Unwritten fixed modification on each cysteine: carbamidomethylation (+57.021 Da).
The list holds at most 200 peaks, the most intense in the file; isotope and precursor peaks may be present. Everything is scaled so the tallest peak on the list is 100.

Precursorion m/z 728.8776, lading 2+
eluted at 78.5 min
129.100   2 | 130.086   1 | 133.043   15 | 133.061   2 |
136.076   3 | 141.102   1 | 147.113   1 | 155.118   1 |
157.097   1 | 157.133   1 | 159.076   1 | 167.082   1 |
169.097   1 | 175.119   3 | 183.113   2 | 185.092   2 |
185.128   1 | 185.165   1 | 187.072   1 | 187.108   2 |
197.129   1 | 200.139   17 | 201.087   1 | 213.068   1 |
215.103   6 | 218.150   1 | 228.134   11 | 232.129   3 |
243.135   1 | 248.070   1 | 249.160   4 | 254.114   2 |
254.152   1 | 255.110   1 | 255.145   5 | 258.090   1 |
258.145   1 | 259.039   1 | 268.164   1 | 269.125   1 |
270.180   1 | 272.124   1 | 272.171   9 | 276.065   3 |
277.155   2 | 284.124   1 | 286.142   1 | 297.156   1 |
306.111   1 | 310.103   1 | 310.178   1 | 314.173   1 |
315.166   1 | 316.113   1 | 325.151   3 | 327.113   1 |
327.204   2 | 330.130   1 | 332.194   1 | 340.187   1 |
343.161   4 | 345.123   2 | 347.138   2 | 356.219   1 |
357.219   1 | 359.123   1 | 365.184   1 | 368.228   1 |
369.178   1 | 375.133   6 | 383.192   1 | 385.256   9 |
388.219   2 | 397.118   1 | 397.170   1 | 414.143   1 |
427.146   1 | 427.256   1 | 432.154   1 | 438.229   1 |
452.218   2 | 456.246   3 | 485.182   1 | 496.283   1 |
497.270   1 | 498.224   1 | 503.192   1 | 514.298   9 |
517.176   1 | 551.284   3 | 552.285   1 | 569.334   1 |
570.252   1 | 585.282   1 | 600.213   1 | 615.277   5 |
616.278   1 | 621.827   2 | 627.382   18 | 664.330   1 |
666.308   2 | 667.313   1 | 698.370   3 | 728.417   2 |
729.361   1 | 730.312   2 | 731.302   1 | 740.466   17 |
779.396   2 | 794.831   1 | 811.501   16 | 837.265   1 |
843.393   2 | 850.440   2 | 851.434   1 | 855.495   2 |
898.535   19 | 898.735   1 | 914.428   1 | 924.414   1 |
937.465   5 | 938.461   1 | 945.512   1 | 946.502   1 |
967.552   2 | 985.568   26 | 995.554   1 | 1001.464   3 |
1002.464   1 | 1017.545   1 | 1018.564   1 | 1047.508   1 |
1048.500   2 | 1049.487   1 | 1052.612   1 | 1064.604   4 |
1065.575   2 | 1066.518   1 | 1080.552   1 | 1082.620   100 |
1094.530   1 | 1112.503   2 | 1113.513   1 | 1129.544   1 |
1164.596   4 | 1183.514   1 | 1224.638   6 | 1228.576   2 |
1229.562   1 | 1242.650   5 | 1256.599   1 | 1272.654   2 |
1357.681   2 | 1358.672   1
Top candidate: VDCPSSAIIEIPR
Certainty: 99%
Modifications: only the fixed ones
Calculated mass: 1455.7392 Da
Measured neutral mass: 1455.741 Da
Order taken from the database: none
Explained peaks: 133.043 -> Imm-C(cam) | 157.097 -> int PS-CO | 157.133 -> int AI-CO | 159.076 -> int SA | 167.082 -> int PS-H2O | 175.119 -> y1+ | 185.092 -> int PS | 185.128 -> int AI | 187.108 -> a2+ | 215.103 -> b2+ | 243.135 -> int IE | 248.070 -> int DC-CO | 254.114 -> int PSS-H2O | 255.145 -> y2-NH3+ | 258.090 -> int CP | 272.124 -> int PSS | 272.171 -> y2+ | 276.065 -> int DC | 327.113 -> int CPS-H2O | 340.187 -> int EIP | 343.161 -> int PSSA | 345.123 -> int CPS | 347.138 -> a3+ | 356.219 -> int IIE | 357.219 -> int IIE isotope | 368.228 -> y3-NH3+ | 375.133 -> b3+ | 385.256 -> y3+ | 427.256 -> int AIIE | 432.154 -> int CPSS | 456.246 -> int PSSAI | 496.283 -> y4-H2O+ | 497.270 -> y4-NH3+ | 514.298 -> y4+ | 621.827 -> y11++ | 627.382 -> y5+ | 740.466 -> y6+ | 811.501 -> y7+ | 898.535 -> y8+ | 967.552 -> y9-H2O+ | 985.568 -> y9+ | 1064.604 -> y10-H2O+ | 1082.620 -> y10+ | 1224.638 -> y11-H2O+ | 1242.650 -> y11+ | 1357.681 -> y12+
Another precursor seems to contribute: NIVQSALDYSM(ox)AK/2 at m/z 728.36, with 147.113 -> y1+ | 218.150 -> y2+ | 228.134 -> b2+ | 327.204 -> b3+ | 365.184 -> y3+ | 452.218 -> y4+ | 615.277 -> y5+ | 730.312 -> y6+ | 843.393 -> y7+ | 914.428 -> y8+ | 1001.464 -> y9+

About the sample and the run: Experimental condition: organism: Cuerna striata; material: spermatostyles (pooled from several males); extract: SDS-PAGE gel slice, in-gel tryptic digest; fraction: gel slice 3. The peptides result from digestion with trypsin. Analysis was carried out on Orbitrap Fusion Lumos.